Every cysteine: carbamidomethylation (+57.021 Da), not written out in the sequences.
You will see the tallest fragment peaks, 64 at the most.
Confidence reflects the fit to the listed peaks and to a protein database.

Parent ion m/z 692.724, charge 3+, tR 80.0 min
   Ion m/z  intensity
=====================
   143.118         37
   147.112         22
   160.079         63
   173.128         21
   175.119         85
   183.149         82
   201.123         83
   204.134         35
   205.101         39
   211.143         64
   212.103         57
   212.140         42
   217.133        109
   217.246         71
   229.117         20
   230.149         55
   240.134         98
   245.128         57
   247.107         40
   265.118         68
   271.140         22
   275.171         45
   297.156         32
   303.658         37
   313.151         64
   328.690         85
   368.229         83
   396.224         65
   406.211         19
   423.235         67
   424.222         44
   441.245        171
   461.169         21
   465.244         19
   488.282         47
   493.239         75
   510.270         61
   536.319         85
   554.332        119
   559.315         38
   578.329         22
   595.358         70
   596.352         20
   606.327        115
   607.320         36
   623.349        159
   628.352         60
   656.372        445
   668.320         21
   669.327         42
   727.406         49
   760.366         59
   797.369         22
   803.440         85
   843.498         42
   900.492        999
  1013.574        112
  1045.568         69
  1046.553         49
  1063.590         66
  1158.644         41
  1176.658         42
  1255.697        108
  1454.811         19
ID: [Gln->pyro-Glu]-QKGVNIPNTKIPFPALAER
Chance of being right: 99%
Next best: none close
Modifications: cyclisation to pyroglutamate on the N-terminus
Bonds covered: 12 of 18
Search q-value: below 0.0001
Protein: Pyruvate kinase (pyk, A0AAX1K3G1)
Residues: 183-201
Organism: Streptococcus mutans
Precursor neutral mass: 2075.150 Da
Annotated peaks: 175.119 -> y1+; 183.149 -> internal IP-CO; 211.143 -> internal IP; 212.103 -> internal PN; 212.140 -> a2+; 217.133 -> internal PF-CO; 230.149 -> internal TK; 240.134 -> b2+; 245.128 -> internal PF; 271.140 -> internal GVN; 297.156 -> b3+; 313.151 -> internal PNT; 328.690 -> y6++; 368.229 -> a4+; 396.224 -> b4+; 441.245 -> internal PNTK; 488.282 -> y4+; 493.239 -> b5-NH3+; 510.270 -> b5+; 554.332 -> internal PNTKI; 559.315 -> y5+; 595.358 -> a6+; 606.327 -> b6-NH3+; 623.349 -> b6+; 656.372 -> y6+; 727.406 -> y13++; 803.440 -> y7+; 900.492 -> y8+; 1013.574 -> y9+; 1045.568 -> b10-H2O+; 1046.553 -> b10-NH3+; 1063.590 -> b10+

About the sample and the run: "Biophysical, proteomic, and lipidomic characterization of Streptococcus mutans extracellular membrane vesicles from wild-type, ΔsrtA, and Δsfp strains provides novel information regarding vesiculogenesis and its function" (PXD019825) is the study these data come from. In terms of species, the sample is from Streptococcus mutans serotype C. Experimental condition: material: cytoplasmic membrane; medium: Terleckyj defined medium; genotype: wild type. Digest: trypsin. These spectra were measured on Q Exactive HF.